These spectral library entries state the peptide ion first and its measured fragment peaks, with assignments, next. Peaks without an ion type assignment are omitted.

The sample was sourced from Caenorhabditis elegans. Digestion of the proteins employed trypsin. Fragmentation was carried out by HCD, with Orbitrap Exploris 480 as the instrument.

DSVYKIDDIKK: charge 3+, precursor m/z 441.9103
129.10 | 100 = y1-H2O; 130.09 | 11 = y1-NH3; 136.07 | 31 = Y immonium; 147.11 | 20 = y1; 175.07 | 51 = a2; 194.65 | 10 = y3²⁺
203.07 | 19 = b2; 275.21 | 11 = y2; 284.12 | 5 = b3-H2O; 292.16 | 13 = internal YK; 344.15 | 6 = internal IDD; 388.29 | 8 = y3
405.25 | 4 = internal YKI; 421.75 | 6 = y7-NH3²⁺; 430.27 | 13 = y7²⁺; 503.32 | 8 = y4; 511.79 | 43 = y8²⁺; 520.27 | 4 = internal YKID
561.33 | 12 = y9²⁺; 604.84 | 5 = y10²⁺; 618.34 | 12 = y5; 731.42 | 44 = y6; 859.51 | 18 = y7; 1022.59 | 5 = y8
ID confidence: near certain